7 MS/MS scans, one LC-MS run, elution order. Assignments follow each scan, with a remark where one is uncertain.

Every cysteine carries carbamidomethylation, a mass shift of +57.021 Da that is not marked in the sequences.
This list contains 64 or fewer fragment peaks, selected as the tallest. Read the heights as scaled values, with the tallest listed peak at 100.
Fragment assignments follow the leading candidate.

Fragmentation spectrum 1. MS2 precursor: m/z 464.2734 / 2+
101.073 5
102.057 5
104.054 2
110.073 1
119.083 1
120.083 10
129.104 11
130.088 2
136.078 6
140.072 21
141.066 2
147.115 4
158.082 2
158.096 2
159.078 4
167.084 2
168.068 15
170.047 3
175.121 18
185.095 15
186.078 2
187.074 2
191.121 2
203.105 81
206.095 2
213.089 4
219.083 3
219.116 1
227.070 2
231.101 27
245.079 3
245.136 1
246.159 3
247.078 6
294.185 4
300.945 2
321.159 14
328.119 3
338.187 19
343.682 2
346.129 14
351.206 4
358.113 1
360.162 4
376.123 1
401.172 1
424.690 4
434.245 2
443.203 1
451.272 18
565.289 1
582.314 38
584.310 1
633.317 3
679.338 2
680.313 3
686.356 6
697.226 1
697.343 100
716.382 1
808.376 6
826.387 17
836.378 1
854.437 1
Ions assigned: 175.121 (y1) | 246.159 (y2) | 343.682 (y6++) | 686.356 (y6)
Suggested sequence: KLPDLDAR
Estimated confidence: good, 90%
Backbone bonds with an ion: 3 of 7; Taxon: Carnobacterium maltaromaticum; Residues the ladder does not order: K1-L2, P3-D6

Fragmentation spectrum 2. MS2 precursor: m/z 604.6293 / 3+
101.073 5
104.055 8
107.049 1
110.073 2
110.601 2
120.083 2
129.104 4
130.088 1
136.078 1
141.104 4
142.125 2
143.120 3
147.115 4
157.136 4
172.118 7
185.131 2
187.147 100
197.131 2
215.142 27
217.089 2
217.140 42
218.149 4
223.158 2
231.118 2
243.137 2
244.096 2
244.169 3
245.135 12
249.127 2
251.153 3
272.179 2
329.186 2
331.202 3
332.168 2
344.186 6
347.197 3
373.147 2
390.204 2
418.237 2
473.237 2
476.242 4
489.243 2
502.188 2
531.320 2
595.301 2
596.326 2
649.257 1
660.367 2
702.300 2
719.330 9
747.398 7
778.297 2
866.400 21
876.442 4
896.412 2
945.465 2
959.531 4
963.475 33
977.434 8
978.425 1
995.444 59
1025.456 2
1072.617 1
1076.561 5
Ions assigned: 104.055 (imm M) | 110.073 (imm H) | 130.088 (y1-NH3) | 147.115 (y1) | 243.137 (y4-H2O++) | 272.179 (a2) | 390.204 (y3) | 719.330 (y12-H2O++)
Suggested sequence: LWGNHANQMQEINEK
Estimated confidence: tentative, 60%

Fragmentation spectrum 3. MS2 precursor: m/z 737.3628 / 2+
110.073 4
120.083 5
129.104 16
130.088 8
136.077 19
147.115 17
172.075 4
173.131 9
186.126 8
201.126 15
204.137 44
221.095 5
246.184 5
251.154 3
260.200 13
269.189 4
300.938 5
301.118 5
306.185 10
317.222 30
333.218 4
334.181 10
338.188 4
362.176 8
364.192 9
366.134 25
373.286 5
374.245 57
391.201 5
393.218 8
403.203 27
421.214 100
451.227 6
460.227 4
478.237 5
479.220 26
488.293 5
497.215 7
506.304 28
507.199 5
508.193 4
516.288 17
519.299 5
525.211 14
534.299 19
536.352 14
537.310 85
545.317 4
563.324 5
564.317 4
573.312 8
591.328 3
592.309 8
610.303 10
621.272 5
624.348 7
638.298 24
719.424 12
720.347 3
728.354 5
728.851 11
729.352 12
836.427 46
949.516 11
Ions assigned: 110.073 (imm H) | 120.083 (imm F) | 129.104 (y1-H2O) | 130.088 (y1-NH3) | 147.115 (y1) | 172.075 (b2) | 246.184 (y2) | 301.118 (b3) | 333.218 (y3) | 497.215 (a5) | 507.199 (b5-H2O) | 508.193 (b5-NH3) | 525.211 (b5) | 610.303 (a6) | 621.272 (b6-NH3) | 624.348 (y6) | 638.298 (b6) | 728.354 (parent-H2O++) | 728.851 (parent-NH3++) | 729.352 (parent-NH3++ M+1) | 836.427 (y8) | 949.516 (y9)
Suggested sequence: NGESHLPDGSFSVK
Estimated confidence: firm, 99%
Backbone bonds with an ion: 8 of 13; Taxon: Carnobacterium maltaromaticum; Residues the ladder does not order: N1-G2, S4-H5, P7-D8, G9-F11

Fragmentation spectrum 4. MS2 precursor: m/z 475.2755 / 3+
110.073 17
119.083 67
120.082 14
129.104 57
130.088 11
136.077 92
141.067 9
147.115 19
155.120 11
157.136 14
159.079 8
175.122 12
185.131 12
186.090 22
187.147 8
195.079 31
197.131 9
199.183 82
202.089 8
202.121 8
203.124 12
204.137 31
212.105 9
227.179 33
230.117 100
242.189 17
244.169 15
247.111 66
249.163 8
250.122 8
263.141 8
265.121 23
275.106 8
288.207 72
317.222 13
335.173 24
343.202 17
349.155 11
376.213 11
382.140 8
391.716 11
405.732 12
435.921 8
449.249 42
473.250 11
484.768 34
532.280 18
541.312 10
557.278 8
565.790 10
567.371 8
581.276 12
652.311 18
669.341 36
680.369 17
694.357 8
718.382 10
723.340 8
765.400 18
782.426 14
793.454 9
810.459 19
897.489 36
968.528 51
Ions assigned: 110.073 (imm H) | 129.104 (y1-H2O) | 130.088 (y1-NH3) | 147.115 (y1) | 202.121 (a2) | 204.137 (y2) | 212.105 (b2-H2O) | 230.117 (b2) | 317.222 (y3) | 343.202 (b3) | 405.732 (y8++) | 449.249 (y9++) | 484.768 (y10++) | 541.312 (y11++) | 567.371 (y5) | 810.459 (y8) | 897.489 (y9) | 968.528 (y10)
Suggested sequence: TQLIASGGEHLIGK
Estimated confidence: firm, 99%
Backbone bonds with an ion: 9 of 13; Taxon: Carnobacterium maltaromaticum; Residues the ladder does not order: T1-Q2, G7-E9, H10-L11

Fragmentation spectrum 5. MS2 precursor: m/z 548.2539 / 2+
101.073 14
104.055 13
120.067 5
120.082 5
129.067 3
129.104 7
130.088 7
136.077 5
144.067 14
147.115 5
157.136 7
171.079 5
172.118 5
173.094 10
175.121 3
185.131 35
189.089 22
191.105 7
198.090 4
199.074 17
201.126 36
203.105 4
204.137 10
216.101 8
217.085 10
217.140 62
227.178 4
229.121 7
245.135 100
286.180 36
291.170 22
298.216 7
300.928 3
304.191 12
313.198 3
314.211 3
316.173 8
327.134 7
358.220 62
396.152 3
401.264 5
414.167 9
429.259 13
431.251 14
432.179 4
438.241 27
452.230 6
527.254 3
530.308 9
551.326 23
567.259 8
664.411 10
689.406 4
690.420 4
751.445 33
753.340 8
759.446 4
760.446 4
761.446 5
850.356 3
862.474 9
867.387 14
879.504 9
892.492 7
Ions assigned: 136.077 (imm Y) | 175.121 (y1) | 201.126 (a2) | 229.121 (b2) | 452.230 (y3) | 567.259 (y4) | 753.340 (y5) | 850.356 (y6-NH3) | 867.387 (y6)
Suggested sequence: DINWDNYR
Estimated confidence: good, 90%
Backbone bonds with an ion: 5 of 7; Taxon: Carnobacterium maltaromaticum; Residues the ladder does not order: D1-I2, N6-Y7

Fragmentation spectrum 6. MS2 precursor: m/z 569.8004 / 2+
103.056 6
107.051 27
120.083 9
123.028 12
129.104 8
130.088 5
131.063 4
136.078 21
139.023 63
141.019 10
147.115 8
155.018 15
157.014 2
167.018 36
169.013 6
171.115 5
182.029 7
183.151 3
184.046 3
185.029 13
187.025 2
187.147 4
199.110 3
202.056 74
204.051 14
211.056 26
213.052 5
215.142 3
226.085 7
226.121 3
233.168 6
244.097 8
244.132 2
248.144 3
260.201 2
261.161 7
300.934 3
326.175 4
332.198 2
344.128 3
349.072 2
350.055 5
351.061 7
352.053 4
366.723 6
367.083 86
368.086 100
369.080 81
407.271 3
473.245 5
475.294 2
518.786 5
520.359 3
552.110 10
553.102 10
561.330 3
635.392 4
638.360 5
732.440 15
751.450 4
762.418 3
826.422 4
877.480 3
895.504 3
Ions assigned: 120.083 (imm F) | 129.104 (y1-H2O) | 130.088 (y1-NH3) | 136.078 (imm Y) | 147.115 (y1) | 226.085 (b2-H2O) | 244.097 (b2) | 260.201 (y2) | 366.723 (y6++) | 407.271 (y3) | 520.359 (y4) | 732.440 (y6) | 895.504 (y7)
Suggested sequence: ENYPDLFIK
Estimated confidence: good, 90%
Backbone bonds with an ion: 6 of 8; Taxon: Carnobacterium maltaromaticum; Residues the ladder does not order: E1-N2, P4-D5

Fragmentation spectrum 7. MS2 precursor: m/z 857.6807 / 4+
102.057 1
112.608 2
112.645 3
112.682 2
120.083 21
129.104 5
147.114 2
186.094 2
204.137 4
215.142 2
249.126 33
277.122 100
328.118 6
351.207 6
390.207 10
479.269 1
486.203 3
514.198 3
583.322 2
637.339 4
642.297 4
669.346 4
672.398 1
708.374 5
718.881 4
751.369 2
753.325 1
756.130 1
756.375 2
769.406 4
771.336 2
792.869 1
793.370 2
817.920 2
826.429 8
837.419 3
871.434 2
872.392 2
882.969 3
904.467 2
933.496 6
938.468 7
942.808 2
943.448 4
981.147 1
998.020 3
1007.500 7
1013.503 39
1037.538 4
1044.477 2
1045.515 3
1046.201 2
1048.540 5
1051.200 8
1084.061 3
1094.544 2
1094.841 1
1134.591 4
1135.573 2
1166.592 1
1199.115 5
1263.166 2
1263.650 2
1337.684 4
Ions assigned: 102.057 (imm E) | 120.083 (imm F) | 129.104 (y1-H2O) | 147.114 (y1) | 204.137 (y2) | 215.142 (internal TL) | 249.126 (a2) | 277.122 (b2) | 328.118 (internal PDD) | 351.207 (y3) | 390.207 (b3) | 479.269 (y4) | 514.198 (internal PDDW) | 583.322 (y11++) | 637.339 (y6) | 642.297 (internal PDDWK) | 669.346 (y13++) | 708.374 (y7) | 718.881 (y14++) | 769.406 (y15++) | 771.336 (internal PDDWKE) | 817.920 (y16-NH3++) | 826.429 (y16++) | 837.419 (y8) | 882.969 (y17++) | 904.467 (y25+++) | 933.496 (y18++) | 938.468 (y9) | 942.808 (y26+++) | 981.147 (y27+++) | 998.020 (y19++) | 1013.503 (y28+++) | 1037.538 (y10) | 1048.540 (y20++) | 1051.200 (y29+++) | 1084.061 (y21++) | 1094.544 (b30+++) | 1134.591 (y22++) | 1199.115 (y23++) | 1263.166 (y24++) | 1337.684 (y13)
Suggested sequence: FEIPDDWKETATETLNTVGDKVTEAGTQFGK
Estimated confidence: firm, 99%
Backbone bonds with an ion: 27 of 30; Taxon: Carnobacterium maltaromaticum; Residues the ladder does not order: F1-E2, G19-D20, G26-T27

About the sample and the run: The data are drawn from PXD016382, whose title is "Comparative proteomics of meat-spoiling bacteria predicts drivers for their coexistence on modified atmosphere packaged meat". Conditions of this sample: material: bacterial cells; medium: meat simulation medium; time: exponential growth phase. Protease: trypsin. Precursors were fragmented using HCD; instrument: Q Exactive HF-X.